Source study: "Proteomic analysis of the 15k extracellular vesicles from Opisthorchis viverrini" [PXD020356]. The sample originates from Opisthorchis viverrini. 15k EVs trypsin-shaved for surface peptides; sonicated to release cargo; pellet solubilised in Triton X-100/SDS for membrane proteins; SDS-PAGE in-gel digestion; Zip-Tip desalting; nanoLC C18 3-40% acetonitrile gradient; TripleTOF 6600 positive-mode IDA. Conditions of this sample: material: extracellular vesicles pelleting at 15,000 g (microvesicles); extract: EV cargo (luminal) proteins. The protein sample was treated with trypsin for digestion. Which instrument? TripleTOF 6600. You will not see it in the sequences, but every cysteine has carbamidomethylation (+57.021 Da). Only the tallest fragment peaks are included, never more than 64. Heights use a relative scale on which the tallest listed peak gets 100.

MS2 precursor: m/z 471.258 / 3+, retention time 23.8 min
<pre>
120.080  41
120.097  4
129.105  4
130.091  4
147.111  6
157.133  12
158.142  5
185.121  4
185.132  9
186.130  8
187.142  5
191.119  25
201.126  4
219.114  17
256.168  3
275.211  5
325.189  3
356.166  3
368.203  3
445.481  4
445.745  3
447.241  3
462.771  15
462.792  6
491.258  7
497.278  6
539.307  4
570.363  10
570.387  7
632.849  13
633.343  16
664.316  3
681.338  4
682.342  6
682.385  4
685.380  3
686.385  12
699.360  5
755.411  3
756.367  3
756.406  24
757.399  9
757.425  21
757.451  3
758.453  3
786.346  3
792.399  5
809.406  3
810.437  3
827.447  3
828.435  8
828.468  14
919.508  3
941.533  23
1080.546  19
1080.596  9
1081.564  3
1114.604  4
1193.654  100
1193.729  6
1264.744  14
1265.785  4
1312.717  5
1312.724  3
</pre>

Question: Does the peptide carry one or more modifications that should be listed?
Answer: Negative.

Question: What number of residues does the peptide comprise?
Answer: 12 residues long.

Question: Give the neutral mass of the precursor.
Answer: 1410.752 Da, which is the difference m/z − 1.00728 multiplied by 3.

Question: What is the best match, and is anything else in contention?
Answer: FALSALQYQDKK
Est. probability: 0.90

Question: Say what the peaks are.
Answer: y10 = 1193.654; imm F = 120.080; a2 = 191.119; b2 = 219.114; y11++ = 632.849; y1 = 147.111; y8++ = 497.278; y6-NH3 = 792.399; y2 = 275.211; y6 = 809.406

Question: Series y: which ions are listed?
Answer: y1, y2, y6, y8, y10 and y11.

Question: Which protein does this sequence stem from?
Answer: Uncharacterized protein (X801_08048, A0A1S8WNZ4), residues 242 to 253.

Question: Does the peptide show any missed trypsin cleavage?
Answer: Cleavage was missed after K11, for a total of 1.